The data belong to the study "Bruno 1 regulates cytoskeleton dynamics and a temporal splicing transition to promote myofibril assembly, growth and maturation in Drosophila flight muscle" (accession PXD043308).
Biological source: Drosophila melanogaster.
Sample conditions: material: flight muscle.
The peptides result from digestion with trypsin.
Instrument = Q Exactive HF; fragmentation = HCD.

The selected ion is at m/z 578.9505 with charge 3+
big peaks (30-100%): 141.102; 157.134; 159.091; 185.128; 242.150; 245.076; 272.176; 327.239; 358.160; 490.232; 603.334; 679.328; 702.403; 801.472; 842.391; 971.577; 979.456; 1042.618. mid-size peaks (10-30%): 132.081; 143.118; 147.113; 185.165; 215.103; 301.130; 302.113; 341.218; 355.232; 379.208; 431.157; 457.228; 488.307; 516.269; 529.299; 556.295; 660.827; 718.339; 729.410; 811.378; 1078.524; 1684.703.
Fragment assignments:
mz,ion
379.21,y3 +GFR
516.27,y4 +H
679.33,y5 +Y
842.39,y6 +Y
979.46,y7 +H
490.23,y7^2
1078.52,y8 +V
660.83,y10^2 +EL
718.34,y11^2 +D
811.38,y12^2 +W
272.18,a2
358.16,int(DEL)
431.16,int(WDE)
457.23,int(DELV)
159.09,Imm-W
Sequences that fit: {"IWDELVHYYHGFR": "99%"}
Modified residues: none
Monoisotopic mass: 1733.8314 Da
Precursor mass error: -1.0 ppm
Source protein: Mitochondrial proton/calcium exchanger protein (Letm1, P91927)
Residues: 185-197
Stretches of unproven order: E4-L5, G11-R13